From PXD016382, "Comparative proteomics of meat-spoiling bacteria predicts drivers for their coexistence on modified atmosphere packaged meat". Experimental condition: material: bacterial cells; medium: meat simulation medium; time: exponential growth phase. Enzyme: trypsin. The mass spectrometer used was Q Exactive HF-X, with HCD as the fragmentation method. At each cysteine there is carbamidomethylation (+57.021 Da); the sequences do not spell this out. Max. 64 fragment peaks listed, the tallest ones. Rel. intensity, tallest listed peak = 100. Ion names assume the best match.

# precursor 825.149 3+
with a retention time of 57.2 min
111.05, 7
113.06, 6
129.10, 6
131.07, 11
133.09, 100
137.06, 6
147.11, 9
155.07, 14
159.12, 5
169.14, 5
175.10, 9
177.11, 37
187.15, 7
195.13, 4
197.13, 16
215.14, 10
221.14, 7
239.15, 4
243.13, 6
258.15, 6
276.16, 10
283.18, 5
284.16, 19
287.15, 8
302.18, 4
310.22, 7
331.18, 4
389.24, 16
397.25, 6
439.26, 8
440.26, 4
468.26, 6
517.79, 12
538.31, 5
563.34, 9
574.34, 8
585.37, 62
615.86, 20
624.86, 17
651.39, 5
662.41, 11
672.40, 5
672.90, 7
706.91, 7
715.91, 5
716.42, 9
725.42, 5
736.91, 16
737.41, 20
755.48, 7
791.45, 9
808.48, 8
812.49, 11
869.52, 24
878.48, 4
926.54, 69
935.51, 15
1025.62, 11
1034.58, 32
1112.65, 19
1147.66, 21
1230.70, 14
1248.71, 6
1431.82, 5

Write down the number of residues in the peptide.
It has 25 residues.

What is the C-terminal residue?
K = lysine.

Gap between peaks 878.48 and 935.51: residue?
Gap 57.03: glycine (G), residue mass 57.02.

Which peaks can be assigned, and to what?
147.11 is y1, 276.16 is y2, 389.24 is y3, 195.13 is y3²⁺, 585.37 is y5, 755.48 is y7, 869.52 is y9, 926.54 is y10, 1025.62 is y11, 1112.65 is y12, 563.34 is b5, 662.41 is b6, 791.45 is b7, 878.48 is b8, 935.51 is b9, 468.26 is b9²⁺, 1034.58 is b10, 517.79 is b10²⁺, 1147.66 is b11, 574.34 is b11²⁺, 1248.71 is b12, 624.86 is b12²⁺, 129.10 is y1-H2O, 258.15 is y2-H2O, 1230.70 is b12-H2O, 615.86 is b12-H2O²⁺, 672.40 is b13-H2O²⁺, 715.91 is b14-H2O²⁺, 169.14 is PV-CO internal, 187.15 is LT-CO internal, 197.13 is PV internal, 215.14 is LT internal, 284.16 is TIS-H2O internal, 302.18 is TIS internal, 310.22 is IPV internal, 439.26 is PVIE internal, 716.42 is b14-H2O²⁺ M+1

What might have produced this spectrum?
1) VVNHLVESGVLTISVGGGGIPVIEK, 99%